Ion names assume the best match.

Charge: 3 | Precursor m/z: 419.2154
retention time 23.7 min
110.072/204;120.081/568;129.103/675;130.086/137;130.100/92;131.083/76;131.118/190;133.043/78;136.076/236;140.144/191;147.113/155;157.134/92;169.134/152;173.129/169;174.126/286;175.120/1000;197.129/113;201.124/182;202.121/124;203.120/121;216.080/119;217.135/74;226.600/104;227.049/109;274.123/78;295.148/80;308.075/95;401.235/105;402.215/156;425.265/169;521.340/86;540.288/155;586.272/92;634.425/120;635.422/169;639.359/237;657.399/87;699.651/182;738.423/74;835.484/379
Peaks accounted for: 110.072 -> imm(H); 133.043 -> imm(C(cam)); 175.120 -> y1; 274.123 -> b2; 425.265 -> y3; 540.288 -> y4; 639.359 -> y5; 738.423 -> y6; 835.484 -> y7
Ranked matches:
1) LC(cam)M(ox)PVVDHIR	0.99
Elemental formula: C53H90N16O15S2 | Calculated mass: 1254.6213 Da | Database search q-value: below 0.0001 | Precursor neutral mass: 1254.624 Da | Stretches of unproven order: L1-C2, H8-I9

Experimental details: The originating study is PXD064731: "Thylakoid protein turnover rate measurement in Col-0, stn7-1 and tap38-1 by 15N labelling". The origin of the sample is Arabidopsis thaliana. The digesting enzyme was trypsin. Acquired on Orbitrap Exploris 240 with HCD.